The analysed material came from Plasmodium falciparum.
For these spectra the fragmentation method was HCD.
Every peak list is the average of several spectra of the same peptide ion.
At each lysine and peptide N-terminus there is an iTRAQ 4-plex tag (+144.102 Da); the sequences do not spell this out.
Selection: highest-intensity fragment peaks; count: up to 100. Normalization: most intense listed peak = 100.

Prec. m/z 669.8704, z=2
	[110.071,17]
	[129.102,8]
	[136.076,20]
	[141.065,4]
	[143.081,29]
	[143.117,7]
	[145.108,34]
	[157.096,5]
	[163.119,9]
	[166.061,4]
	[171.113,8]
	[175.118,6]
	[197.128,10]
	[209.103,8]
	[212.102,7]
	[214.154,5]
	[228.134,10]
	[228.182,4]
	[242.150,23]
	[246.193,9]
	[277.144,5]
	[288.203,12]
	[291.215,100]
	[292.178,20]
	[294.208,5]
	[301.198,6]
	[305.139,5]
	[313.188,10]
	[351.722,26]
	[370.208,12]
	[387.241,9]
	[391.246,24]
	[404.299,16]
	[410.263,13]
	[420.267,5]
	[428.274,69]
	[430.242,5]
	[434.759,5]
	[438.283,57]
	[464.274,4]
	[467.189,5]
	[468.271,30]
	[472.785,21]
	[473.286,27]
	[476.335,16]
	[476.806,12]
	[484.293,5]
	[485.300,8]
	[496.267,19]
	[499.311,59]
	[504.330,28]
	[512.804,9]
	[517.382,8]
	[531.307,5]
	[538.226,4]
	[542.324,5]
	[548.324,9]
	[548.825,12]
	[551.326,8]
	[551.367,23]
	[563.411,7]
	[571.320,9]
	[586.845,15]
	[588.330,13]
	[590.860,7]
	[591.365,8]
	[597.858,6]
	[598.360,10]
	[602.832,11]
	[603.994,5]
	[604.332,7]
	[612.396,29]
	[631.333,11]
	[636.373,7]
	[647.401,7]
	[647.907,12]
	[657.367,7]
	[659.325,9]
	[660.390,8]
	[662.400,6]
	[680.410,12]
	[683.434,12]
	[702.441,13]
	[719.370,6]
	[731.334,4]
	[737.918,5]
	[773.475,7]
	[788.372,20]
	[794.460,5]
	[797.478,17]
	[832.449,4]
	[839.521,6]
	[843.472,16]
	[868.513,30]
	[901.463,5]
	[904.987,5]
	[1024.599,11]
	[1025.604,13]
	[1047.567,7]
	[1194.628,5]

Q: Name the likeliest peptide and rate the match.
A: FGFYEIFK
Assignment confidence: firm

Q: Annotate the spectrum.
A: 291.215 y1 +K | 438.283 y2 +F | 551.367 y3 +I | 680.410 y4 +E | 843.472 y5 +Y | 1047.567 y7 +GF | 292.178 b1 +F | 496.267 b3 +GF | 659.325 b4 +Y | 788.372 b5 +E | 901.463 b6 +I | 420.267 y2-H2O | 662.400 y4-H2O | 468.271 a3 | 631.333 a4 | 136.076 Imm-Y | 145.108 cleaved tag

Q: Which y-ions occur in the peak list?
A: y1, y2, y3, y4, y5 and y7.

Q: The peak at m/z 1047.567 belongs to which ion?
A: m/z 1047.567 is assigned as y7, that is, the last 7 residues (GFYEIFK), charge 1+.

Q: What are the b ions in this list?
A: b1, b3, b4, b5 and b6.